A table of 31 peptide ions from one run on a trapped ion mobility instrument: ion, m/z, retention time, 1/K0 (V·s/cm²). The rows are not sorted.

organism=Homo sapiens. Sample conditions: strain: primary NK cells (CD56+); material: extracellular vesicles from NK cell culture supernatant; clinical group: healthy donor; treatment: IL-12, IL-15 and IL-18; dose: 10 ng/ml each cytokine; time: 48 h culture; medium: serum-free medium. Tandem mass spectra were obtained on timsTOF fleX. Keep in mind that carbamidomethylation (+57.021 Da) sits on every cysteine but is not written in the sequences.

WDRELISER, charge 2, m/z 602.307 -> 1/K0 0.921, RT 15.4 min
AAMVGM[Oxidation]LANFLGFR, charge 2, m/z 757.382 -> 1/K0 1.040, RT 51.7 min
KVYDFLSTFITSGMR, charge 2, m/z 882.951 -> 1/K0 1.124, RT 48.0 min
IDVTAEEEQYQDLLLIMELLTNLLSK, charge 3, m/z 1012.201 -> 1/K0 1.222, RT 65.8 min
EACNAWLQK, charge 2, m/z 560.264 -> 1/K0 0.864, RT 13.8 min
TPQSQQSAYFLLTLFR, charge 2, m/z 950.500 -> 1/K0 1.177, RT 55.5 min
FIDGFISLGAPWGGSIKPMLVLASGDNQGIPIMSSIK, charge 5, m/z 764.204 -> 1/K0 1.048, RT 61.3 min
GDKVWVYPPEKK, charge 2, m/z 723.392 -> 1/K0 1.027, RT 12.1 min
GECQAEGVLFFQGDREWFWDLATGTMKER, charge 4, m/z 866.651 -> 1/K0 1.063, RT 54.8 min
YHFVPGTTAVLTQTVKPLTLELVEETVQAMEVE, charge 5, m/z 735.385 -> 1/K0 1.013, RT 62.6 min
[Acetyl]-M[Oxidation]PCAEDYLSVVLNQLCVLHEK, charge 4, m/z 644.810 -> 1/K0 0.874, RT 58.4 min
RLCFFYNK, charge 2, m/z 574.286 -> 1/K0 0.901, RT 18.3 min
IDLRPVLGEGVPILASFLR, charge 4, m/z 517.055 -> 1/K0 0.874, RT 60.1 min
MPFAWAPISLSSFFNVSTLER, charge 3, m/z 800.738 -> 1/K0 1.098, RT 63.8 min
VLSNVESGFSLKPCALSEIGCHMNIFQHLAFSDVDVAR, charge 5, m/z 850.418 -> 1/K0 1.047, RT 53.1 min
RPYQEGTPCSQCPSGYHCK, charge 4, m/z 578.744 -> 1/K0 0.865, RT 8.5 min
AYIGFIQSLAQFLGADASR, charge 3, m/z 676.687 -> 1/K0 0.959, RT 62.7 min
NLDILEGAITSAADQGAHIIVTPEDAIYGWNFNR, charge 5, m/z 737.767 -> 1/K0 1.000, RT 60.1 min
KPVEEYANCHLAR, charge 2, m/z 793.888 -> 1/K0 1.054, RT 9.6 min
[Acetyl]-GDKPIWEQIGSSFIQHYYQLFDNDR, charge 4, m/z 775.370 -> 1/K0 0.980, RT 62.3 min
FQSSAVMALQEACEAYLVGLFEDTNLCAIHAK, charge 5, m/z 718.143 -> 1/K0 0.961, RT 60.4 min
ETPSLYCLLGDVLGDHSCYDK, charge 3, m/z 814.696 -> 1/K0 0.979, RT 55.8 min
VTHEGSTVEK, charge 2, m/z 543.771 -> 1/K0 0.876, RT 9.0 min
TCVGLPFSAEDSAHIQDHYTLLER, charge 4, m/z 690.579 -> 1/K0 0.971, RT 35.0 min
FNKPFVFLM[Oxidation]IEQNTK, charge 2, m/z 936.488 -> 1/K0 1.154, RT 34.2 min
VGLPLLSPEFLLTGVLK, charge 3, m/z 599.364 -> 1/K0 0.884, RT 63.6 min
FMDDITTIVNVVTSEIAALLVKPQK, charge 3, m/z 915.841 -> 1/K0 1.169, RT 65.7 min
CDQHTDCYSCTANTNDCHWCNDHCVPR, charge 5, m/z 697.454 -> 1/K0 0.970, RT 12.9 min
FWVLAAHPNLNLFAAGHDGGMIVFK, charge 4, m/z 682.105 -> 1/K0 1.033, RT 51.4 min
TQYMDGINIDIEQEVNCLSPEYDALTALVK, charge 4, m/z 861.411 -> 1/K0 1.064, RT 61.2 min
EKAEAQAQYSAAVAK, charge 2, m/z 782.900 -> 1/K0 1.038, RT 9.2 min